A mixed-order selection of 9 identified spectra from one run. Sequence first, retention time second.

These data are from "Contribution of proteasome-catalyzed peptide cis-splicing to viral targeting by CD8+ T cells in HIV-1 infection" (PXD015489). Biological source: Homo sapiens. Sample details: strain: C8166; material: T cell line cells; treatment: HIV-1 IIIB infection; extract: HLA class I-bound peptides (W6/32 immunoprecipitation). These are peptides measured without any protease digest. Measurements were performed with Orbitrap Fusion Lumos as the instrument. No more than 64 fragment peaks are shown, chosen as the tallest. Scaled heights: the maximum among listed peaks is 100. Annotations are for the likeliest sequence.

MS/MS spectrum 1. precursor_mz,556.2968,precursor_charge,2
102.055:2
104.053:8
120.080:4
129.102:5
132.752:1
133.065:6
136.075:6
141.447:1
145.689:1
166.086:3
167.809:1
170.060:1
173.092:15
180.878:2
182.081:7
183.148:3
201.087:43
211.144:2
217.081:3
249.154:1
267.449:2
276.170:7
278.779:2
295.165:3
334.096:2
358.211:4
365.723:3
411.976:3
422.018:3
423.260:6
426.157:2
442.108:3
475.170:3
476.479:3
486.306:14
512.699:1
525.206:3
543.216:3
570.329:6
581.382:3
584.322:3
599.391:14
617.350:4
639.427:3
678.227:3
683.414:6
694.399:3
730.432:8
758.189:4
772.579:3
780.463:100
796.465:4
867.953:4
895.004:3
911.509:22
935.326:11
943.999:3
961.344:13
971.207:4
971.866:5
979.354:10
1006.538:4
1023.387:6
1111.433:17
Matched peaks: {"y1": 182.08, "y2": 295.17, "y3": 423.26, "y4": 570.33, "y5": 683.41, "y6": 780.46, "y7": 911.51, "b2": 201.09, "a2": 173.09, "internal PL-28": 183.15, "internal PL": 211.14, "internal FK": 276.17, "internal PLF": 358.21, "internal PLFK": 486.31, "internal PLFKL": 599.39, "immonium E": 102.06, "immonium M": 104.05, "immonium F": 120.08, "immonium Y": 136.08}
Potential peptides:
1. AEMPLFKLY - very high
RT: 71.3 min

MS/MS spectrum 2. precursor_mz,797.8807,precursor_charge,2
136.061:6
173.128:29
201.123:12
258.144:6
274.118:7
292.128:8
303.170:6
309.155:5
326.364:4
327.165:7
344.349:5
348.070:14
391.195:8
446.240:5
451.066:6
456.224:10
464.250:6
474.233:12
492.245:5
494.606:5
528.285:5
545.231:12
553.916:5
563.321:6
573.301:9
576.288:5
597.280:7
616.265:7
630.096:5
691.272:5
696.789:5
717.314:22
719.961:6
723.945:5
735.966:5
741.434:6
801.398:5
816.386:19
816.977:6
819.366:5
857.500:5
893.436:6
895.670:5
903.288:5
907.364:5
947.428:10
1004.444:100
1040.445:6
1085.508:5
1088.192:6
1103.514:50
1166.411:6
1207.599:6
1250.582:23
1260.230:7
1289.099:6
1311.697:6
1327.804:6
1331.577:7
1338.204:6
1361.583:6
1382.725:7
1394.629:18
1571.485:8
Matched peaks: {"y5": 545.23, "y6": 616.27, "y7": 717.31, "y8": 816.39, "y9": 947.43, "y10": 1004.44, "y11": 1103.51, "y12": 1250.58, "y14": 1394.63, "b2": 201.12, "b3": 258.14, "b5": 492.25, "y11-18": 1085.51, "b4-18": 327.17, "b5-18": 474.23, "b6-18": 573.30, "a2": 173.13, "a5": 464.25, "internal GSF-18": 274.12, "internal GSF": 292.13, "internal GSFV": 391.20}
Potential peptides:
1. SIGSFVGMVTAHSQSS - very high
RT: 62.4 min

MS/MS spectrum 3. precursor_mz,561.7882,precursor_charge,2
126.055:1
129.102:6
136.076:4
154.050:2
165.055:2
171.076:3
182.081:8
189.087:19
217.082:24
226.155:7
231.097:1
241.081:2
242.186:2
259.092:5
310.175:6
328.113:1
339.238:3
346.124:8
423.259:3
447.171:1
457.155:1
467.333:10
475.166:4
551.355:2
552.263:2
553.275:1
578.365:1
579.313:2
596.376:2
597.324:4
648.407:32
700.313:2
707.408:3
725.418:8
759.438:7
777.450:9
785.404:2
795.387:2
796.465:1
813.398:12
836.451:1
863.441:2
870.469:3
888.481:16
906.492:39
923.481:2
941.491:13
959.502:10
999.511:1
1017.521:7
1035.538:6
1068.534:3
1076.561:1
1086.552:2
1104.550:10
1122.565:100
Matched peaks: {"y1": 182.08, "y2": 310.18, "y3": 423.26, "y4": 551.36, "y5": 648.41, "y6": 777.45, "y7": 906.49, "y8": 1035.54, "b2": 217.08, "b3": 346.12, "b4": 475.17, "b6": 700.31, "b7": 813.40, "b8": 941.49, "y6-18": 759.44, "y7-18": 888.48, "y8-18": 1017.52, "b3-18": 328.11, "b4-18": 457.16, "b7-18": 795.39, "b8-18": 923.48, "a2": 189.09, "a4": 447.17, "a7": 785.40, "precursor-17^2": 553.28, "precursor": 1122.57, "internal PK": 226.16, "internal EE-28": 231.10, "internal EE-18": 241.08, "internal KL": 242.19, "internal EE": 259.09, "internal PKL": 339.24, "internal PKLK": 467.33, "immonium Y": 136.08}
Potential peptides:
1. SEEEPKLKY - very high
RT: 28.6 min

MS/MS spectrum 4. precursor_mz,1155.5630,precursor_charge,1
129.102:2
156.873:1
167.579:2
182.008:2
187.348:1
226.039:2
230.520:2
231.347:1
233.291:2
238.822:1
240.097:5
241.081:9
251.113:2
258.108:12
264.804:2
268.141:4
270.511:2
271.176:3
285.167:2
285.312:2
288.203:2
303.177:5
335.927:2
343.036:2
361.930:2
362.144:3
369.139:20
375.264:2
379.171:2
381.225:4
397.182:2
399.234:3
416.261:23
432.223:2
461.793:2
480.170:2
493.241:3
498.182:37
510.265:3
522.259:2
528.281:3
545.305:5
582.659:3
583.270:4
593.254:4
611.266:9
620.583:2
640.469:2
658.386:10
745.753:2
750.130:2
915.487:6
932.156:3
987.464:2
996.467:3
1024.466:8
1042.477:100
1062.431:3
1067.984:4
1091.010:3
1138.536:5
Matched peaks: {"y2": 288.20, "y3": 416.26, "y4": 545.31, "y5": 658.39, "y7": 915.49, "b2": 241.08, "b3": 369.14, "b4": 498.18, "b5": 611.27, "b8": 1024.47, "y4-17": 528.28, "b4-18": 480.17, "b5-18": 593.25, "a5": 583.27, "a8": 996.47, "precursor-17": 1138.54}
Potential peptides:
1. [-17.0265]-QEQEIEQRL - very high
RT: 55.1 min

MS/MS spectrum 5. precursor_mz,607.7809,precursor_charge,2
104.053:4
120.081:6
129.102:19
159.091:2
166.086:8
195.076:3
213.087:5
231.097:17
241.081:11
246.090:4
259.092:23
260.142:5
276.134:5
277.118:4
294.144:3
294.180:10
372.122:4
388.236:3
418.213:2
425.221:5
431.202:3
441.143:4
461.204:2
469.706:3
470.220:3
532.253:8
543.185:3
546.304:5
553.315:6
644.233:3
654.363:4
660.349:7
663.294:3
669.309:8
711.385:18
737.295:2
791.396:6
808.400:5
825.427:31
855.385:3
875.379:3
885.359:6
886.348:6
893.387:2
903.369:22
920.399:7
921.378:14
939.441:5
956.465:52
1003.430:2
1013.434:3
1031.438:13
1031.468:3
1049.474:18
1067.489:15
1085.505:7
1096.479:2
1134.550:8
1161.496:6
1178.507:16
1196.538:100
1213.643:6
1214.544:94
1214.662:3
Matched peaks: {"y1": 166.09, "y2": 294.18, "y3": 425.22, "y4": 553.32, "y5": 654.36, "y6": 711.39, "y7": 825.43, "y8": 956.47, "y9": 1085.51, "b2": 259.09, "b8": 921.38, "b9": 1049.47, "y7-17": 808.40, "y8-17": 939.44, "y8-17^2": 470.22, "b2-18": 241.08, "b3-18": 372.12, "b5-18": 543.19, "b6-18": 644.23, "b8-18": 903.37, "b9-18": 1031.47, "a2": 231.10, "a8": 893.39, "precursor": 1214.54, "internal MN": 246.09, "internal KM": 260.14, "internal KMK": 388.24, "internal GTKM": 418.21, "immonium M": 104.05, "immonium F": 120.08}
Potential peptides:
1. EEMNGTKMKF - very high
Probably mixed in: EETWHTHQF/2 at m/z 607.77, with y2 294.14, y3 431.20, y4 532.25, y5 669.31, y6 855.39
RT: 31.4 min

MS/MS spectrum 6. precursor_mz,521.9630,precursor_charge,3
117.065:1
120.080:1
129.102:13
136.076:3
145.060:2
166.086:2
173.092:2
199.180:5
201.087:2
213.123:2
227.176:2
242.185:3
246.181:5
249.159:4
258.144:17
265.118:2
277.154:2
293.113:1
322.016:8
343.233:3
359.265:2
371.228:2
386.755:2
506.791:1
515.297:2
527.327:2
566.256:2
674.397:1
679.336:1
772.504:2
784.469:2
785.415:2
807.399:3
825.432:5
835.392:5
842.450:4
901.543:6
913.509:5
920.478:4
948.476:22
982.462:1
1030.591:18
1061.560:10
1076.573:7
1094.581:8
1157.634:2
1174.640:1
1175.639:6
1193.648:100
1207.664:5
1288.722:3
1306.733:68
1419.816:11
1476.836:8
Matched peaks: {"y2": 246.18, "y3": 359.27, "y7": 772.50, "y7^2": 386.76, "y8": 901.54, "y9": 1030.59, "y10": 1193.65, "y11": 1306.73, "y12": 1419.82, "y13": 1476.84, "b2": 145.06, "b3": 258.14, "b4": 371.23, "y9-18^2": 506.79, "y10-18": 1175.64, "y11-18": 1288.72, "a2": 117.07, "a4": 343.23, "internal LI-28": 199.18, "internal LI": 227.18, "internal LK": 242.19, "internal IY-28": 249.16, "internal YE-28": 265.12, "internal IY": 277.15, "internal YE": 293.11, "immonium Y": 136.08}
Potential peptides:
1. SGLIYEETRGVLKV - very high
RT: 55.1 min

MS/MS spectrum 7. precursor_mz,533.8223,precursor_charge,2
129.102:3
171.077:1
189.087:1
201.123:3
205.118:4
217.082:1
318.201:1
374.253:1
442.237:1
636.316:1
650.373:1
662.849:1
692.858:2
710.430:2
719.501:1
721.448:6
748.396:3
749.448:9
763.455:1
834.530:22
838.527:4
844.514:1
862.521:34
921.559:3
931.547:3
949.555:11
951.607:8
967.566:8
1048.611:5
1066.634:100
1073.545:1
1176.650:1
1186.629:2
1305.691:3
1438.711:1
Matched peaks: {"y2": 205.12, "y3": 318.20, "y6": 710.43, "y7": 838.53, "y8": 951.61, "b5": 650.37, "b6": 749.45, "b7": 862.52, "b8": 949.56, "b7-18": 844.51, "b8-18": 931.55, "a2": 201.12, "a6": 721.45, "a7": 834.53, "a8": 921.56, "precursor": 1066.63}
Potential peptides:
1. DLKRHVISV - very high
RT: 29.8 min

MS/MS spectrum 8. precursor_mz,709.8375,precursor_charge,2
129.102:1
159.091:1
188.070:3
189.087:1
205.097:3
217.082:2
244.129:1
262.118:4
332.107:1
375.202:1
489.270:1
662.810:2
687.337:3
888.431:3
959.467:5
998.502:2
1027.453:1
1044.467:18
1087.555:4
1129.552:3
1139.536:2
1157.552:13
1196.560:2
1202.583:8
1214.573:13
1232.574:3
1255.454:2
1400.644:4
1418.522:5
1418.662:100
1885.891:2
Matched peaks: {"y1": 205.10, "y2": 262.12, "y3": 375.20, "y8": 888.43, "y9": 959.47, "y10": 1087.56, "y11": 1202.58, "b2": 217.08, "b3": 332.11, "b6": 687.34, "b10": 1044.47, "b11": 1157.55, "b12": 1214.57, "b11-18": 1139.54, "b12-18": 1196.56, "a2": 189.09, "a11": 1129.55, "precursor": 1418.66, "internal DK": 244.13, "immonium W": 159.09}
Potential peptides:
1. SEDKARQGGDLGW - very high
RT: 32.7 min

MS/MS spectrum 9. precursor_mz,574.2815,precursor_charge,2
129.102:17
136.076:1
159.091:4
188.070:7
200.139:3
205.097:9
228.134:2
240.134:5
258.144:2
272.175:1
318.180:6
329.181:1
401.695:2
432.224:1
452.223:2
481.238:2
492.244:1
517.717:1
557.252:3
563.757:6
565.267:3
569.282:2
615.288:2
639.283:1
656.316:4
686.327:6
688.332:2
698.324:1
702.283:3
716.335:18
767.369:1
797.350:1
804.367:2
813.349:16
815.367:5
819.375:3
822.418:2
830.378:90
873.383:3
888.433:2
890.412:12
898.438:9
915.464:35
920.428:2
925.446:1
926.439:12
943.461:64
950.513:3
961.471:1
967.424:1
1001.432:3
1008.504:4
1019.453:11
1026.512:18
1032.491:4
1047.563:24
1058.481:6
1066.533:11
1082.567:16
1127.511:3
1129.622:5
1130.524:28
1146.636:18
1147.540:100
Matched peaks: {"y1": 205.10, "y2": 318.18, "y3": 432.22, "y4": 569.28, "y5": 656.32, "y6": 819.38, "y7": 890.41, "y8": 1019.45, "b2": 258.14, "b3": 329.18, "b4": 492.24, "b6": 716.34, "b7": 830.38, "b8": 943.46, "y5-17": 639.28, "y7-17": 873.38, "b2-18": 240.13, "b6-18": 698.32, "b7-17": 813.35, "b8-18": 925.45, "b8-17": 926.44, "a8": 915.46, "internal NL-28": 200.14, "internal NL": 228.13, "internal SHNL": 452.22, "immonium Y": 136.08, "immonium W": 159.09}
Potential peptides:
1. KEAYSHNLW - very high
RT: 34.0 min